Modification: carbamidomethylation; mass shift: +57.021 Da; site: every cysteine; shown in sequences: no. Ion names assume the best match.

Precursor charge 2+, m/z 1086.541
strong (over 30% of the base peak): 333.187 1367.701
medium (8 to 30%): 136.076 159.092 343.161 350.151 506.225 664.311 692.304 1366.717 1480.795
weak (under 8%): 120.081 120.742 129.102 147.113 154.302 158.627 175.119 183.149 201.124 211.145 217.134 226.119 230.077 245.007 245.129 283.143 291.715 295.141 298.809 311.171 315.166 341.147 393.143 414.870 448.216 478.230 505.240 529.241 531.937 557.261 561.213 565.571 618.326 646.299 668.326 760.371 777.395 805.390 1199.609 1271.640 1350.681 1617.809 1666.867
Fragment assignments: y1 = 175.119, y3 = 333.187, y4 = 448.216, y11 = 1199.609, y13 = 1367.701, y14 = 1480.795, y15 = 1666.867, b3 = 230.077, b4 = 343.161, b5 = 506.225, b6 = 692.304, b7 = 805.390, y13-17 = 1350.681, a4 = 315.166, a5 = 478.230, a6 = 664.311, a7 = 777.395, int. IP-28 = 183.149, int. IP = 211.145, int. PAG = 226.119, int. YW = 350.151, immonium F = 120.081, immonium Y = 136.076, immonium W = 159.092
Call: GGDIYWIPAGSAFYLLN(deam)TGR
Assignment confidence: high, 90%
Formula: C102H146N24O29
Backbone bonds with an ion: 9 of 19
Neutral mass: 2171.067 Da

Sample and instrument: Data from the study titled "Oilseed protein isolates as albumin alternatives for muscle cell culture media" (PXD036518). The sample: organism: Brassica napus; material: rapeseed protein isolate; extract: alkaline extraction, acid precipitation, soluble at pH 7.2, ultrafiltration 3 kDa. Enzyme: trypsin. MS instrument: Orbitrap Exploris 480 | fragmentation: HCD.